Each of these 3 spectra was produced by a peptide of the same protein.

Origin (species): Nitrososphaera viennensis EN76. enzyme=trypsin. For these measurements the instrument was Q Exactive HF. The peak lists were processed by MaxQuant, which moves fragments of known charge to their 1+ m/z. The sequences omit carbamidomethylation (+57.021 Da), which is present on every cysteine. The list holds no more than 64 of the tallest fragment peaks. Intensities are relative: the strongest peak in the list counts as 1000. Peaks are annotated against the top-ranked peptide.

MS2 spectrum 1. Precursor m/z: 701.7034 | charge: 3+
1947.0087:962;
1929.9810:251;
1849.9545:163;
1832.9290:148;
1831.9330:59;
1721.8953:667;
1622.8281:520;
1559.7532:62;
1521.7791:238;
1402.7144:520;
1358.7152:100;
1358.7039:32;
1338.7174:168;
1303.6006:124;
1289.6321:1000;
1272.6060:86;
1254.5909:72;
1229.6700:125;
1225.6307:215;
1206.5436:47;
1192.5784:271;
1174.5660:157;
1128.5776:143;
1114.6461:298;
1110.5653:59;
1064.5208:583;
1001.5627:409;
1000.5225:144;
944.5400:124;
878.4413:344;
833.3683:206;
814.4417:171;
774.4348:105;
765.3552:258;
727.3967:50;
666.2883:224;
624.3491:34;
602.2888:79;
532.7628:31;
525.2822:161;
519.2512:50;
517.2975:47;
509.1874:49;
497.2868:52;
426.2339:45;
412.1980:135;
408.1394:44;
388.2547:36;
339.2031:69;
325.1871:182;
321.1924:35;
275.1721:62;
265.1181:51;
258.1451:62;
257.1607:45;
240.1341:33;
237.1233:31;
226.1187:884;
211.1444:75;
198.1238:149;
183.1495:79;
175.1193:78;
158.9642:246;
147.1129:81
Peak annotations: 147.1129 [y1 +K], 275.1721 [y2 +Q], 388.2547 [y3 +I], 517.2975 [y4 +E], 774.4348 [y6 +KE], 944.5400 [y8 +GL], 1001.5627 [y9 +G], 1114.6461 [y10 +I], 1229.6700 [y11 +D], 1358.7152 [y12 +E], 1521.7791 [y13 +Y], 1622.8281 [y14 +T], 1721.8953 [y15 +V], 1849.9545 [y16 +Q], 1947.0087 [y17 +P], 257.1607 [y2-18], 258.1451 [y2-17], 1831.9330 [y16-18], 1832.9290 [y16-17], 1929.9810 [y17-17], 325.1871 [VPQ internal], 408.1394 [YED internal], 426.2339 [PQVT internal], 509.1874 [TYED internal]
Match: GVPQVTYEDIGGLKEEIQK - 0.99

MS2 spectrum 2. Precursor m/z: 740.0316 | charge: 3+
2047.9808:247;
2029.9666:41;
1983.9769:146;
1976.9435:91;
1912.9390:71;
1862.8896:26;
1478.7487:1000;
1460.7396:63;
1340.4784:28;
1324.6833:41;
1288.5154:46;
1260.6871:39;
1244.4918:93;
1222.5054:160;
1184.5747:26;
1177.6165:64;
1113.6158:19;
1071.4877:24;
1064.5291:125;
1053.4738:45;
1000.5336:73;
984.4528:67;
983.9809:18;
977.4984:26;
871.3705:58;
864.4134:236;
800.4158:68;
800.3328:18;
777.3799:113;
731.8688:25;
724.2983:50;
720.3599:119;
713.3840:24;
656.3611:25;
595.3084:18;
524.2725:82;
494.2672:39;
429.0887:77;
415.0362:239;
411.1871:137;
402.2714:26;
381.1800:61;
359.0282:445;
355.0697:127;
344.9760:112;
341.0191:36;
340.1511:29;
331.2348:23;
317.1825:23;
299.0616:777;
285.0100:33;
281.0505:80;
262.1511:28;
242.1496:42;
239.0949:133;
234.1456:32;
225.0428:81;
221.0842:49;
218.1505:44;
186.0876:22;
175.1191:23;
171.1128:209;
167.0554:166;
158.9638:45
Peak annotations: 234.1456 [y2 +SK], 381.1800 [y3 +M(ox)], 494.2672 [y4 +I], 720.3599 [y6 +PE], 777.3799 [y7 +G], 864.4134 [y8 +S], 977.4984 [y9 +I], 1064.5291 [y10 +S], 1177.6165 [y11 +I], 1324.6833 [y12 +F], 1862.8896 [y17], 1976.9435 [y18 +N], 2047.9808 [y19 +A], 171.1128 [b2 +AV], 242.1496 [b3 +A], 317.1825 [y3-64], 656.3611 [y6-64], 713.3840 [y7-64], 800.4158 [y8-64], 1000.5336 [y10-64], 1113.6158 [y11-64], 1260.6871 [y12-64], 1912.9390 [y18-64], 1983.9769 [y19-64], 2029.9666 [y19-18], 983.9809 [b19-18^2], 984.4528 [b19-17^2]
Match: AVANESNAHFISISGPEIM(ox)SK - 0.99

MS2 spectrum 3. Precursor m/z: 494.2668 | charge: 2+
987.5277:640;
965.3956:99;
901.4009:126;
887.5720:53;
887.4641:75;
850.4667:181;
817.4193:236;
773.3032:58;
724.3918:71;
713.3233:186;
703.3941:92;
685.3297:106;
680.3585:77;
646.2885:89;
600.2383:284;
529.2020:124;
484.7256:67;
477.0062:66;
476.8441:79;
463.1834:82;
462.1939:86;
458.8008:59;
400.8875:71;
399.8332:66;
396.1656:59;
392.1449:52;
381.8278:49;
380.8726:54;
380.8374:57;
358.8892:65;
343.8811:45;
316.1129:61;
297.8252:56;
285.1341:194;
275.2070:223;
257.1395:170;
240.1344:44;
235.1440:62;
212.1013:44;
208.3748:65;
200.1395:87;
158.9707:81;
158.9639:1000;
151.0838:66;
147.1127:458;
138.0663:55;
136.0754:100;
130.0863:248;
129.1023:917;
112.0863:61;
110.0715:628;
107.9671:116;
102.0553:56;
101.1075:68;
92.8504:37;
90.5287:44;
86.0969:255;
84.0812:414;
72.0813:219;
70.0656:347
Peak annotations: 147.1127 [y1 +K], 275.2070 [y2 +K], 703.3941 [y6], 850.4667 [y7 +F], 285.1341 [b2 +HF], 529.2020 [b4 +ED], 600.2383 [b5 +A], 713.3233 [b6 +I], 129.1023 [y1-18], 130.0863 [y1-17], 396.1656 [b3-18], 257.1395 [a2], 685.3297 [a6], 987.5277 [prec], 316.1129 [EDA internal], 392.1449 [FED internal], 463.1834 [FEDA internal], 84.0812 [imm K-17], 86.0969 [imm L/I], 101.1075 [imm K], 102.0553 [imm E], 110.0715 [imm H]
Match: HFEDAIKK - 0.99

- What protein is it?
  AAA family ATPase, CDC48 subfamily protein (cdc48-6, A0A060HU21).

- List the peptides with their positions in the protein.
  GVPQVTYEDIGGLKEEIQK (170-188), AVANESNAHFISISGPEIMSK (230-250), HFEDAIKK (696-703).

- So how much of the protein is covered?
  Covered residues: 48/722 (7%).